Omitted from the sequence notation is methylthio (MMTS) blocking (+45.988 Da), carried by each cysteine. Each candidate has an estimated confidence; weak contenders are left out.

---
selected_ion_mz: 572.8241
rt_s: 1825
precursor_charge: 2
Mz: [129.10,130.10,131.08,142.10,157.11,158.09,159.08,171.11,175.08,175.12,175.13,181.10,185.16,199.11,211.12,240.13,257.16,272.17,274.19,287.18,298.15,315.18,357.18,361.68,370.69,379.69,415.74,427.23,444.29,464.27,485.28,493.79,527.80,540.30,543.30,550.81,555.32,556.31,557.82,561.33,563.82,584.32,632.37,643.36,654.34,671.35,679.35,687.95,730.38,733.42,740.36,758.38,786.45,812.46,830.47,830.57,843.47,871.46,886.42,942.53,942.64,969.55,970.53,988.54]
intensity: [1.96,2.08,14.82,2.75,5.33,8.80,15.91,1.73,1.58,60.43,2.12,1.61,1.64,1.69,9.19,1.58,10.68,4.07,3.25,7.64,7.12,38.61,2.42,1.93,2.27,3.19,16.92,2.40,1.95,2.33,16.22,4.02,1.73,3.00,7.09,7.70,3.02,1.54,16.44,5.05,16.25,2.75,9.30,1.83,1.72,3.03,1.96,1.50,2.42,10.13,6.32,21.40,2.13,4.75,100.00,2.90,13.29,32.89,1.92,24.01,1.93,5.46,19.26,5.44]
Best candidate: SARPTASSLVR
Confidence: secure
Could also be: nothing close
Modifications: none
Molecular formula: C47H85N17O16
Monoisotopic mass: 1143.6360 Da
Error: -2.1 ppm
Bonds covered: 9 of 10
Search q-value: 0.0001
Neutral mass: 1143.634 Da
Assigned peaks:
mz,ion
131.08,a(2)
157.11,y(1)-H2O
158.09,y(1)-NH3
159.08,b(2)
171.11,int PT-CO
175.12,y(1)
181.10,int PT-H2O
199.11,int PT
257.16,y(2)-NH3
274.19,y(2)
287.18,a(3)
298.15,b(3)-NH3
315.18,b(3)
357.18,int PTAS
370.69,b(8)-H2O(2+)
379.69,b(8)(2+)
415.74,y(8)(2+)
427.23,b(9)-H2O(2+)
485.28,y(9)-NH3(2+)
493.79,y(9)(2+)
561.33,y(5)
563.82,precursor-H2O(2+)
584.32,b(6)
632.37,y(6)
643.36,a(7)
671.35,b(7)
730.38,a(8)
733.42,y(7)
740.36,b(8)-H2O
758.38,b(8)
812.46,y(8)-H2O
830.47,y(8)
843.47,a(9)
871.46,b(9)
942.53,a(10)
969.55,y(9)-NH3
970.53,b(10)

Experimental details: Species: Marchantia polymorpha. Proteolysis was carried out with trypsin. The instrument was Orbitrap Exploris 480, and the fragmentation method was HCD.